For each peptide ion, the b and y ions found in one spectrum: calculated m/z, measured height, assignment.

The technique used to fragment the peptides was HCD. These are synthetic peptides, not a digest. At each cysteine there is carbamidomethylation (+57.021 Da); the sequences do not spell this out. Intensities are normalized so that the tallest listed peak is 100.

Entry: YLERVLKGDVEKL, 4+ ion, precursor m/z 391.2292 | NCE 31
mz: 132.102 i: 35 id: y1+
mz: 244.658 i: 2 id: y4++
mz: 260.197 i: 31 id: y2+
mz: 277.155 i: 6 id: b2+
mz: 281.653 i: 1 id: b4++
mz: 302.171 i: 1 id: y5++
mz: 330.682 i: 2 id: y6++
mz: 386.240 i: 6 id: y10+++
mz: 389.239 i: 14 id: y3+
mz: 391.892 i: 2 id: b10+++
mz: 394.729 i: 7 id: y7++
mz: 429.254 i: 70 id: y11+++
mz: 451.271 i: 1 id: y8++
mz: 466.949 i: 100 id: y12+++
mz: 480.287 i: 6 id: b8++
mz: 488.308 i: 14 id: y4+
mz: 537.801 i: 5 id: b9++
mz: 562.298 i: 3 id: b4+
mz: 587.335 i: 21 id: b10++
mz: 603.335 i: 6 id: y5+
mz: 643.377 i: 66 id: y11++
mz: 660.356 i: 30 id: y6+
mz: 661.367 i: 11 id: b5+
mz: 774.451 i: 5 id: b6+
mz: 788.451 i: 7 id: y7+

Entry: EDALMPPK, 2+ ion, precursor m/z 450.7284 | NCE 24
mz: 147.113 i: 3 id: y1+
mz: 244.166 i: 10 id: y2+
mz: 245.077 i: 6 id: b2+
mz: 293.175 i: 1 id: y5++
mz: 316.114 i: 4 id: b3+
mz: 341.218 i: 100 id: y3+
mz: 429.198 i: 2 id: b4+
mz: 472.259 i: 28 id: y4+
mz: 585.343 i: 7 id: y5+
mz: 656.380 i: 13 id: y6+
mz: 771.407 i: 3 id: y7+

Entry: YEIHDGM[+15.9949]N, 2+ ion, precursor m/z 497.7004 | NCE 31
mz: 133.061 i: 100 id: y1+
mz: 293.113 i: 85 id: b2+
mz: 358.156 i: 8 id: b6++
mz: 543.256 i: 11 id: b4+
mz: 589.203 i: 24 id: y5+
mz: 658.283 i: 11 id: b5+
mz: 702.288 i: 47 id: y6+
mz: 715.305 i: 38 id: b6+
mz: 831.330 i: 24 id: y7+
mz: 862.340 i: 20 id: b7+

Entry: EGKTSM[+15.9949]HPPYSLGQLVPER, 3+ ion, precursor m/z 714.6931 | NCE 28
mz: 175.119 i: 8 id: y1+
mz: 394.174 i: 3 id: b7++
mz: 401.214 i: 34 id: y3+
mz: 442.700 i: 1 id: b8++
mz: 500.283 i: 22 id: y4+
mz: 572.758 i: 3 id: b10++
mz: 613.367 i: 21 id: y5+
mz: 616.274 i: 3 id: b11++
mz: 629.843 i: 6 id: y11++
mz: 672.816 i: 5 id: b12++
mz: 678.370 i: 100 id: y12++
mz: 701.327 i: 8 id: b13++
mz: 746.899 i: 4 id: y13++
mz: 765.356 i: 6 id: b14++
mz: 787.340 i: 22 id: b7+
mz: 798.447 i: 32 id: y7+
mz: 821.898 i: 3 id: b15++
mz: 863.933 i: 6 id: y15++
mz: 871.433 i: 3 id: b16++
mz: 911.531 i: 6 id: y8+
mz: 914.457 i: 18 id: y16++
mz: 998.563 i: 13 id: y9+
mz: 1161.626 i: 3 id: y10+
mz: 1258.679 i: 9 id: y11+
mz: 1355.732 i: 5 id: y12+

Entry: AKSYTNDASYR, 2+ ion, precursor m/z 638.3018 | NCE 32
mz: 175.119 i: 6 id: y1+
mz: 200.139 i: 40 id: b2+
mz: 287.171 i: 11 id: b3+
mz: 338.182 i: 2 id: y2+
mz: 425.214 i: 4 id: y3+
mz: 450.235 i: 3 id: b4+
mz: 496.251 i: 22 id: y4+
mz: 551.282 i: 1 id: b5+
mz: 602.783 i: 19 id: y10++
mz: 611.278 i: 9 id: y5+
mz: 725.321 i: 15 id: y6+
mz: 780.352 i: 2 id: b7+
mz: 826.369 i: 32 id: y7+
mz: 989.432 i: 26 id: y8+
mz: 1076.464 i: 100 id: y9+

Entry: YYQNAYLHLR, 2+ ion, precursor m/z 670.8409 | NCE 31
mz: 175.119 i: 18 id: y1+
mz: 288.203 i: 16 id: y2+
mz: 327.134 i: 21 id: b2+
mz: 425.262 i: 34 id: y3+
mz: 443.748 i: 2 id: y7++
mz: 455.193 i: 8 id: b3+
mz: 507.778 i: 8 id: y8++
mz: 538.346 i: 33 id: y4+
mz: 569.235 i: 4 id: b4+
mz: 589.309 i: 16 id: y9++
mz: 640.273 i: 7 id: b5+
mz: 701.409 i: 52 id: y5+
mz: 772.446 i: 47 id: y6+
mz: 886.489 i: 100 id: y7+
mz: 1014.548 i: 84 id: y8+
mz: 1053.479 i: 2 id: b8+
mz: 1177.611 i: 10 id: y9+

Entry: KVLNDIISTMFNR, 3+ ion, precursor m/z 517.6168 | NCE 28
mz: 175.119 i: 10 id: y1+
mz: 284.139 i: 4 id: y4++
mz: 285.666 i: 6 id: b5++
mz: 289.162 i: 6 id: y2+
mz: 334.663 i: 5 id: y5++
mz: 341.255 i: 3 id: b3+
mz: 342.208 i: 8 id: b6++
mz: 378.179 i: 6 id: y6++
mz: 398.750 i: 4 id: b7++
mz: 434.721 i: 8 id: y7++
mz: 436.230 i: 57 id: y3+
mz: 442.266 i: 4 id: b8++
mz: 455.298 i: 2 id: b4+
mz: 491.263 i: 4 id: y8++
mz: 567.271 i: 41 id: y4+
mz: 570.325 i: 68 id: b5+
mz: 668.318 i: 33 id: y5+
mz: 683.409 i: 100 id: b6+
mz: 755.350 i: 96 id: y6+
mz: 796.493 i: 21 id: b7+
mz: 868.435 i: 20 id: y7+
mz: 883.525 i: 4 id: b8+
mz: 984.572 i: 6 id: b9+
mz: 1115.613 i: 2 id: b10+

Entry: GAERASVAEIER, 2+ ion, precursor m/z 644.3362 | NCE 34
mz: 129.066 i: 10 id: b2+
mz: 175.119 i: 100 id: y1+
mz: 258.108 i: 5 id: b3+
mz: 304.162 i: 6 id: y2+
mz: 371.696 i: 2 id: b8++
mz: 414.210 i: 21 id: b4+
mz: 417.246 i: 39 id: y3+
mz: 436.217 i: 6 id: b9++
mz: 485.247 i: 3 id: b5+
mz: 515.786 i: 47 id: y9++
mz: 546.288 i: 8 id: y4+
mz: 572.279 i: 5 id: b6+
mz: 580.307 i: 3 id: y10++
mz: 617.325 i: 34 id: y5+
mz: 671.347 i: 10 id: b7+
mz: 716.394 i: 16 id: y6+
mz: 742.384 i: 18 id: b8+
mz: 803.426 i: 42 id: y7+
mz: 871.427 i: 74 id: b9+
mz: 874.463 i: 54 id: y8+
mz: 984.511 i: 20 id: b10+
mz: 1113.553 i: 39 id: b11+

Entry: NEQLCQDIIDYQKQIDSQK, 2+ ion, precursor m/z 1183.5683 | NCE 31
mz: 147.113 i: 9 id: y1+
mz: 244.093 i: 28 id: b2+
mz: 275.171 i: 9 id: y2+
mz: 362.203 i: 67 id: y3+
mz: 372.151 i: 100 id: b3+
mz: 477.230 i: 52 id: y4+
mz: 485.235 i: 55 id: b4+
mz: 590.314 i: 36 id: y5+
mz: 645.266 i: 22 id: b5+
mz: 683.354 i: 2 id: y11++
mz: 718.373 i: 35 id: y6+
mz: 739.896 i: 2 id: y12++
mz: 773.325 i: 10 id: b6+
mz: 846.468 i: 42 id: y7+
mz: 861.439 i: 3 id: y14++
mz: 888.352 i: 29 id: b7+
mz: 941.454 i: 19 id: y15++
mz: 974.527 i: 21 id: y8+
mz: 997.996 i: 22 id: y16++
mz: 1001.436 i: 23 id: b8+
mz: 1062.026 i: 16 id: y17++
mz: 1126.547 i: 3 id: y18++
mz: 1137.590 i: 51 id: y9+
mz: 1229.547 i: 3 id: b10+
mz: 1252.617 i: 55 id: y10+
mz: 1365.701 i: 39 id: y11+
mz: 1478.785 i: 15 id: y12+
mz: 1593.812 i: 12 id: y13+
mz: 1881.901 i: 2 id: y15+

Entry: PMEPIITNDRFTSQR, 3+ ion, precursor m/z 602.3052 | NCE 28
mz: 175.119 i: 2 id: y1+
mz: 229.101 i: 18 id: b2+
mz: 358.143 i: 19 id: b3+
mz: 397.717 i: 2 id: y6++
mz: 562.776 i: 6 id: y9++
mz: 619.318 i: 6 id: y10++
mz: 675.860 i: 4 id: y11++
mz: 724.386 i: 100 id: y12++
mz: 788.908 i: 52 id: y13++
mz: 794.427 i: 1 id: y6+
mz: 854.428 i: 28 id: y14++